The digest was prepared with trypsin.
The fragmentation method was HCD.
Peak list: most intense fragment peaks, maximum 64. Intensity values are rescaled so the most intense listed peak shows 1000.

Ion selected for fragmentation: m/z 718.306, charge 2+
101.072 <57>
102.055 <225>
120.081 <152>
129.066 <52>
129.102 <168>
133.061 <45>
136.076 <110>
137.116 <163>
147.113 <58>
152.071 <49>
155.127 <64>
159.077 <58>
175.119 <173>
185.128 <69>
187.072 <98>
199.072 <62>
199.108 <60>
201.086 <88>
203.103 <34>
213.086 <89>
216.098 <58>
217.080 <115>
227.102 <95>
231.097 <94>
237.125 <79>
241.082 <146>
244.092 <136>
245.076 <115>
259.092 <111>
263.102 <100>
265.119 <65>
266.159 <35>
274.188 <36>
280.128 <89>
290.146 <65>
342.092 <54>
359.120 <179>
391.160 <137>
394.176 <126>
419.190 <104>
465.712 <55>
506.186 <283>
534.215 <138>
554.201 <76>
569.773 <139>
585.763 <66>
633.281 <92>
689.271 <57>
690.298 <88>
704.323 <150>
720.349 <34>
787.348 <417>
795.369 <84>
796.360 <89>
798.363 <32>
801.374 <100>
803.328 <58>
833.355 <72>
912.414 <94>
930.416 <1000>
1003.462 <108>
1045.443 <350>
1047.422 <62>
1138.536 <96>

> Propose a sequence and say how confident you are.
1. FN[Deamidated]QDPEAVDEDR (prob. 0.99)

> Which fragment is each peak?
Imm-Q at 101.07, Imm-E at 102.06, Imm-F at 120.08, y1 at 175.12, int PE-CO at 199.11, int EA at 201.09, int DP at 213.09, int N[Deamidated]Q-CO at 216.10, int DE-CO at 217.08, int PE at 227.10, int N[Deamidated]Q at 244.09, int DE at 245.08, b2 at 263.10, y2 at 290.15, int N[Deamidated]QD at 359.12, b3 at 391.16, y3 at 419.19, y8 2+ at 465.71, b4 at 506.19, y4 at 534.22, y5 at 633.28, y6 at 704.32, b7 at 803.33, y7 at 833.36, y8-H2O at 912.41, y8 at 930.42, y9 at 1045.44

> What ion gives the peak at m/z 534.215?
The peak at m/z 534.215 is y4: the last 4 residues (DEDR), charge 1+.

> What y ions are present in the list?
y1, y2, y3, y4, y5, y6, y7, y8 and y9.

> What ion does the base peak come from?
The identity of the m/z 930.416 peak is y8: the last 8 residues (PEAVDEDR), charge 1+.

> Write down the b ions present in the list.
b2, b3, b4 and b7.